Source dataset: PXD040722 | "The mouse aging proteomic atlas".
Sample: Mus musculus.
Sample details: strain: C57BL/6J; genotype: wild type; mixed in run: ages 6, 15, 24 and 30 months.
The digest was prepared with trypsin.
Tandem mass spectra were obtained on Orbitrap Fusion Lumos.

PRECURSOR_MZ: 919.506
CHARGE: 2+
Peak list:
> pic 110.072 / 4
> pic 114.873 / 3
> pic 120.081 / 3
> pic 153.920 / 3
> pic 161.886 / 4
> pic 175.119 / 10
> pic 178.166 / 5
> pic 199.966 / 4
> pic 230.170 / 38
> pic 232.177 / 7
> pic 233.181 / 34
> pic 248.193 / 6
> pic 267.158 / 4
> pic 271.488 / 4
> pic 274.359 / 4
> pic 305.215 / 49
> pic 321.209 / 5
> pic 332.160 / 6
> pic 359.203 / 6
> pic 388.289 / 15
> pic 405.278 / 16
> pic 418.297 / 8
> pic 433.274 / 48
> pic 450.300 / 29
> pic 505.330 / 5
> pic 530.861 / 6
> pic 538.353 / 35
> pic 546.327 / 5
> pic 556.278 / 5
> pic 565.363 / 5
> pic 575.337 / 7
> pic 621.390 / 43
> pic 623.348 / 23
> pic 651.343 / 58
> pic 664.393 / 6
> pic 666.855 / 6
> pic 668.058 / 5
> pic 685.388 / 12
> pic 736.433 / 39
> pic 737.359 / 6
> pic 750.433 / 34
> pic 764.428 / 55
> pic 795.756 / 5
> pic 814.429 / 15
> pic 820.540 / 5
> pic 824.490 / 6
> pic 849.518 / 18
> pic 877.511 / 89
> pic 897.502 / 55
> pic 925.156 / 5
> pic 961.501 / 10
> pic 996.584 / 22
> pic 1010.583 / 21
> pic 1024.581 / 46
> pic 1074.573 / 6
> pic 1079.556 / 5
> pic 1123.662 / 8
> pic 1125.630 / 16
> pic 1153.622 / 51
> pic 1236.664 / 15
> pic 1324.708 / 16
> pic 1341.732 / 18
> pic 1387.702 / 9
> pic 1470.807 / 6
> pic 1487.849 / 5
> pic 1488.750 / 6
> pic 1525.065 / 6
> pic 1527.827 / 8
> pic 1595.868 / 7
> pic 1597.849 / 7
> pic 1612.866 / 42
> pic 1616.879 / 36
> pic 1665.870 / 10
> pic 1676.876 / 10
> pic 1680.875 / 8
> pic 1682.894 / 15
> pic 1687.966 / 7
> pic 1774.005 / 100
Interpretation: (tmtpro)-QW(diox)LLFEM(ox)SK(tmtpro) (90%)
Explained intensity: 58% | Protein's organism: Mus musculus | Order taken from the database: none
Assigned peaks: 538.353 -> y2, 685.388 -> y3, 814.429 -> y4, 961.501 -> y5, 433.274 -> b1, 651.343 -> b2, 764.428 -> b3, 877.511 -> b4, 1024.581 -> b5, 1153.622 -> b6, 1387.702 -> b8, 621.390 -> y3-CH4SO, 750.433 -> y4-CH4SO, 897.502 -> y5-CH4SO, 1010.583 -> y6-CH4SO, 1123.662 -> y7-CH4SO, 1341.732 -> y8-CH4SO, 1236.664 -> b7-CH4SO, 405.278 -> a1, 623.348 -> a2, 736.433 -> a3, 849.518 -> a4, 996.584 -> a5, 1125.630 -> a6, 120.081 -> F immonium, 305.215 -> whole tag